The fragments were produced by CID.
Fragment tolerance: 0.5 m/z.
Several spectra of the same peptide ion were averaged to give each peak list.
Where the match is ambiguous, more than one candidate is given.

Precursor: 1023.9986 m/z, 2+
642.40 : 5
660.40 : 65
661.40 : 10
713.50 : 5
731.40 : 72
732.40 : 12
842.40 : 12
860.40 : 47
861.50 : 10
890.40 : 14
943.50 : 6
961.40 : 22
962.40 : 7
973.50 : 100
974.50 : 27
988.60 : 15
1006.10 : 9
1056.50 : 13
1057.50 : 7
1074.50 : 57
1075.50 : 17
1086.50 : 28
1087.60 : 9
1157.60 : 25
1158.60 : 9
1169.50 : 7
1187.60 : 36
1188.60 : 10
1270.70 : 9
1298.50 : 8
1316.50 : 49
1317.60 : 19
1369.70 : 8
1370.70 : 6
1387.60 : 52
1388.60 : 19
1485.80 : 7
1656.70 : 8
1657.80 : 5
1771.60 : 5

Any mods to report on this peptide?
Yes, modified as follows: oxidation on M3.

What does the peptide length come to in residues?
A total of 19 residues.

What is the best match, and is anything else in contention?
{"ADM[Oxidation]VESQLAILEAPTADEK": "99%"}

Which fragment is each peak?
y6: 660.40
y7: 731.40
y8: 860.40
y9: 973.50
y10: 1086.50
y11: 1157.60
y12: 1270.70
y14: 1485.80
y18(2+): 988.60
b8: 890.40
b9: 961.40
b10: 1074.50
b11: 1187.60
b12: 1316.50
b13: 1387.60
b16: 1656.70
y6-18: 642.40
y8-18: 842.40
b9-18: 943.50
b10-18: 1056.50
b11-18: 1169.50
b12-18: 1298.50
b13-18: 1369.70
y6 isotope: 661.40
y7 isotope: 732.40
y8 isotope: 861.50
b9 isotope: 962.40
y9 isotope: 974.50
b10 isotope: 1075.50
y10 isotope: 1087.60
y11 isotope: 1158.60
b11 isotope: 1188.60
b12 isotope: 1317.60
b13 isotope: 1388.60
b16 isotope: 1657.80

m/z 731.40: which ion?
m/z 731.40 is assigned as y7, that is, the last 7 residues (APTADEK), charge 1+.

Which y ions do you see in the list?
y6, y7, y8, y9, y10, y11, y12, y14 and y18.